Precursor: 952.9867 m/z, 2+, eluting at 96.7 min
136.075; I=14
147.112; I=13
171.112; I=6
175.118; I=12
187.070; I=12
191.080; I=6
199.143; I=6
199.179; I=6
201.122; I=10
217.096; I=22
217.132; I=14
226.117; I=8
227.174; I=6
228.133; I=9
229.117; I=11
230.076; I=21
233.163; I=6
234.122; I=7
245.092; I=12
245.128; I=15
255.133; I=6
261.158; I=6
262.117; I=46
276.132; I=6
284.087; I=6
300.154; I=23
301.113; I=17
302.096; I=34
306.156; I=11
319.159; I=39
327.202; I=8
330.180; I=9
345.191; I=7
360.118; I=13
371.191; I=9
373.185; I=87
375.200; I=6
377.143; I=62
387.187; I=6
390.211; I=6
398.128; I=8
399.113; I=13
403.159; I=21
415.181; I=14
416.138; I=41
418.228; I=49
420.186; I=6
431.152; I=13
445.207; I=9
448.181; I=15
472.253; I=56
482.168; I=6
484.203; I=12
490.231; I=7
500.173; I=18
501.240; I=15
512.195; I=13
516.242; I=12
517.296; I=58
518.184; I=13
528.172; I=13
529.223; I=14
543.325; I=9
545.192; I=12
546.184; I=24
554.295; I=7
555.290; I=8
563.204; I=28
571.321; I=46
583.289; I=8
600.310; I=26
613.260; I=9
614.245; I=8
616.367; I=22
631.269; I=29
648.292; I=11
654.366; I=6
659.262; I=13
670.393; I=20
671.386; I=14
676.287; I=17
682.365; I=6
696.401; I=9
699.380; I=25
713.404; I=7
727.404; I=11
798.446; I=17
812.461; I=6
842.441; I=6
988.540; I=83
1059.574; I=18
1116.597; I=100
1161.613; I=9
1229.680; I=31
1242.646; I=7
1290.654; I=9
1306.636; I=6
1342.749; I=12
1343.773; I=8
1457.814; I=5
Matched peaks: y1 = 147.11 | internal-IG = 171.11 | internal-DA = 187.07 | internal-VV = 199.14 | internal-LI-CO = 199.18 | internal-DL-CO = 201.12 | internal-PF-CO = 217.13 | internal-GAP = 226.12 | internal-LI = 227.17 | internal-QV = 228.13 | internal-DL = 229.12 | internal-ND = 230.08 | a2 = 234.12 | b2-NH3 = 245.09 | internal-PF = 245.13 | b2 = 262.12 | internal-FQ = 276.13 | internal-ADL = 300.15 | internal-NDA = 301.11 | internal-DAD = 302.10 | y3 = 319.16 | internal-QVV = 327.20 | b3-NH3 = 360.12 | internal-VVGD = 371.19 | internal-PFQ = 373.19 | internal-FQV = 375.20 | b3 = 377.14 | internal-DADL = 415.18 | internal-NDAD = 416.14 | y4 = 418.23 | a4 = 420.19 | b4-NH3 = 431.15 | b4 = 448.18 | internal-PFQV = 472.25 | y5 = 517.30 | b5-H2O = 545.19 | b5-NH3 = 546.18 | b5 = 563.20 | internal-PFQVV = 571.32 | y6 = 616.37 | a6 = 648.29 | b6-NH3 = 659.26 | internal-PFQVVV = 670.39 | b6 = 676.29 | y9 = 988.54 | y10 = 1059.57 | y11 = 1116.60 | y12 = 1229.68 | y13 = 1342.75
Rank 1: FNDADLIGAPFQVVVGDK
Match confidence: almost certain
PTMs: none | Formula: C87H133N21O27 | Theoretical neutral mass: 1903.9680 Da | Matched intensity: 69% | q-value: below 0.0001 | Protein match: Proline--tRNA ligase (proS, A0A0K2GAC6) | Residues: 513-530 | Protein's organism: Nitrospira moscoviensis | Residues the ladder does not order: F1-N2, P10-Q12, G16-D17

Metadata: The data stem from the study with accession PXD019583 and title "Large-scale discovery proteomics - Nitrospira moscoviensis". Sample source (organism): Nitrospira moscoviensis. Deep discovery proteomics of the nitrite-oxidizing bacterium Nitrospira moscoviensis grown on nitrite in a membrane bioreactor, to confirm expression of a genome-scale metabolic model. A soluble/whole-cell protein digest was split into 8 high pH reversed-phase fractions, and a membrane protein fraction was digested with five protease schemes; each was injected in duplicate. Conditions of this sample: run type: fraction series; strain: M-1; genome: NZ_CP011801.1; material: cells; medium: NOB mineral salts medium with nitrite; setting: membrane bioreactor, steady state; extract: soluble protein fraction, high pH reversed-phase fractionated; fraction: high pH fraction 6. Peptides were generated by digestion with trypsin. Measured on Q Exactive.